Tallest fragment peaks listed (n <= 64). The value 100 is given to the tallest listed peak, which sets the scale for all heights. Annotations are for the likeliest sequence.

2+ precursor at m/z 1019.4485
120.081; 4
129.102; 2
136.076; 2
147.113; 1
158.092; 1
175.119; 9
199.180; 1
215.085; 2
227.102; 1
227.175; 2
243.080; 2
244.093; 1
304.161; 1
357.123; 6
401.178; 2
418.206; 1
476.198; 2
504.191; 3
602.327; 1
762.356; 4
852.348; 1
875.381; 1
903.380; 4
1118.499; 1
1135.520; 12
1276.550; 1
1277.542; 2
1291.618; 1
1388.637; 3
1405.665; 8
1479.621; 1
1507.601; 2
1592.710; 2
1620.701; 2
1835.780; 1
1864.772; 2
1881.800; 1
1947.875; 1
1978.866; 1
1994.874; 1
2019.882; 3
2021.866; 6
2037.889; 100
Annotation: y1 (175.119); y2 (304.161); y3 (418.206); y5 (602.327); y6 (762.356); y9 (1135.520); y10 (1291.618); y11 (1405.665); b2 (243.080); b3 (357.123); b4 (504.191); b7 (903.380); b10 (1276.550); b12 (1507.601); b13 (1620.701); y1-NH3 (158.092); y3-NH3 (401.178); y9-NH3 (1118.499); y11-NH3 (1388.637); a2 (215.085); a4 (476.198); a7 (875.381); a12 (1479.621); precursor (2037.889); immonium F (120.081); b10 13C (1277.542)
Interpretation: C(pyrocam)VNFENRPFEC(cam)ALNER
Reliability: 75%
Alternative assignments: none of these, 25%

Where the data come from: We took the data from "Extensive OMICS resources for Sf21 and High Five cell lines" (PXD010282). Species listed for the study: Spodoptera frugiperda and Trichoplusia ni. The sample: strain: Sf21; material: cells; extract: tryptic peptides, high pH reversed-phase prefractionated; method: MaxQuant Andromeda peak list, HCD FTMS. Proteins were proteolysed with trypsin. Fragments with a clear isotope pattern were recalculated as singly charged ions.